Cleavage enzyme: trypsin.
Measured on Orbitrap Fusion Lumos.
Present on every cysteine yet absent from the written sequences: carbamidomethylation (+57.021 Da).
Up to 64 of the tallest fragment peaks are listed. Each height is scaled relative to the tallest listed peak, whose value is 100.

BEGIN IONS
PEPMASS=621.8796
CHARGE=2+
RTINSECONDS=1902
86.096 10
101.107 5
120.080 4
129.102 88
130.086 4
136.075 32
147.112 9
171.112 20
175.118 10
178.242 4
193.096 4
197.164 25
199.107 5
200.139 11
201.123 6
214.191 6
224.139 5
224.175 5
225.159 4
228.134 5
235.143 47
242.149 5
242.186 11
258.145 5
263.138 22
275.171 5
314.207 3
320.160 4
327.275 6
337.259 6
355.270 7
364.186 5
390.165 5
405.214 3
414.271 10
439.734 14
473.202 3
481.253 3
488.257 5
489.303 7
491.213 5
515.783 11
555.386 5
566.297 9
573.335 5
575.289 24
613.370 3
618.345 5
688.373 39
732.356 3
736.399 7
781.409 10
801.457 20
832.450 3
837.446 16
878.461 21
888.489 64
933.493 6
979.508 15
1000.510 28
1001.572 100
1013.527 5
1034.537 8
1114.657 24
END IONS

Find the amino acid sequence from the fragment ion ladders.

Precursor at m/z 621.8796 and 2+, hence neutral mass 1241.745 Da.

y-ion ladder, read starting at the C-terminus, from H2O plus a proton (19.018):
y1 175.118: +156.100 = R
y(n) 488.257: +313.139 = an unassigned stretch
y(n) 575.289: +87.032 = S
y(n) 688.373: +113.084 = L/I
y(n) 801.457: +113.084 = L/I
y(n) 888.489: +87.032 = S
y(n) 1001.572: +113.083 = L/I
y(n) 1114.657: +113.085 = L/I
Step from the last y ion to MH+: 128.09 = K

Beginning at a proton (1.007), read the b ions from the N-terminus:
b2 242.186: +241.179 = possibly K + L/I (order not shown)
b3 355.270: +113.084 = L/I
b5 555.386: +200.116 = possibly L/I + S, or T + V (order not shown)

What the steps support is KLLSLLS(313.139 Da)R; they leave the rest open. Any L could be I.

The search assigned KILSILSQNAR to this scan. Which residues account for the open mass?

The gap of 313.139 is QNA, calculated 313.139.
Calculated mass 1241.746 Da; observed 1241.745 Da.

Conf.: very high, 99%
Fragment matches:
m/z 175.118: y1+
m/z 488.257: y4+
m/z 575.289: y5+
m/z 688.373: y6+
m/z 801.457: y7+
m/z 888.489: y8+
m/z 1001.572: y9+
m/z 1114.657: y10+
m/z 242.186: b2+
m/z 355.270: b3+
m/z 555.386: b5+
m/z 224.175: b2-H2O+
m/z 225.159: b2-NH3+
m/z 337.259: b3-H2O+
m/z 101.107: a1+
m/z 214.191: a2+
m/z 327.275: a3+
m/z 613.370: parent-NH3++
m/z 201.123: internal-LS
m/z 314.207: internal-ILS
m/z 86.096: imm(L/I)
Looks chimeric with: YVTPYETLQK [z=2] - y1+ 147.112, b2+ 263.138, y2+ 275.171, b3+ 364.186, y4+ 489.303, y5+ 618.345, y6+ 781.409, y7+ 878.461, y8+ 979.508